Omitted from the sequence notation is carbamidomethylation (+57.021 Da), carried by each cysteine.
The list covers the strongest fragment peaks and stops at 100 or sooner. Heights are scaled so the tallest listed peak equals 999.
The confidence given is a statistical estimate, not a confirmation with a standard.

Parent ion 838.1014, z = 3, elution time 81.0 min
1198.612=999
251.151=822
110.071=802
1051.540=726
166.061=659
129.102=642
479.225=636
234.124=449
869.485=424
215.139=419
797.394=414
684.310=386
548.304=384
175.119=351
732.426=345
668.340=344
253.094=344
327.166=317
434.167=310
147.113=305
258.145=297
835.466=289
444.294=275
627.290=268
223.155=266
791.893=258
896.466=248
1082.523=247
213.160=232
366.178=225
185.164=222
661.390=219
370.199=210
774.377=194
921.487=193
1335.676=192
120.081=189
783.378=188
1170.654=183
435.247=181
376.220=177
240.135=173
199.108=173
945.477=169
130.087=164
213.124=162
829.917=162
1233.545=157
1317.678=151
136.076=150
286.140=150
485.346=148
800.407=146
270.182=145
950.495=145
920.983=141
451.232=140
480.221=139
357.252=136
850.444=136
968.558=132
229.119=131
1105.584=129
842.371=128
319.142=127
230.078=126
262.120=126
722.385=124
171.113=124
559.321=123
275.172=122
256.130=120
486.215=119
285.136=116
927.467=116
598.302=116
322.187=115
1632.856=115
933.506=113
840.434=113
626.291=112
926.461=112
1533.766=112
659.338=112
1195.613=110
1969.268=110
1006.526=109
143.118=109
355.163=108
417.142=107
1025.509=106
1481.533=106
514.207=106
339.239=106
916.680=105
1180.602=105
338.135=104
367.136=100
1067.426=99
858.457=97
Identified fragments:
mz,ion
110.071,H immonium
120.081,F immonium
129.102,y1-H2O
130.087,y1-NH3
147.113,y1
223.155,a2
251.151,b2
258.145,y2-NH3
270.182,internal-GIV
275.172,y2
286.140,internal-VEG
319.142,internal-NFG
322.187,internal-HAI
366.178,b3
367.136,internal-HDN
376.220,y3
434.167,internal-DNFG
435.247,y8++
480.221,b4
514.207,internal-HDNF
548.304,y5
627.290,b5
661.390,y6
684.310,b6
732.426,y7
797.394,b7
800.407,y15-NH3++
858.457,y16++
869.485,y8
896.466,b8
926.461,b17++
968.558,y9
1025.509,b9
1082.523,b10
1170.654,y11
1195.613,b11
1317.678,y12
Sequences that fit:
#1 IHDNFGIVEGLM(+15.99)TTVHAITATQK | 99%
PTMs: oxidation on M12; Formula: C110H178N30O35S; Backbone bonds with an ion: 19 of 22; Source protein: Glyceraldehyde-3-phosphate dehydrogenase (GAPDH, P04406); Species: Homo sapiens; Order not fixed by the main ion series: I1-H2, T19-A20

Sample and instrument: Origin (species): Homo sapiens. The sample: clinical group: histologically normal; time: adult; material: frontal cortex; extract: basic reversed-phase peptide fractionation; method: basic reversed-phase fractionation, LTQ Orbitrap Elite; fraction: 01. Tandem mass spectra were obtained by HCD.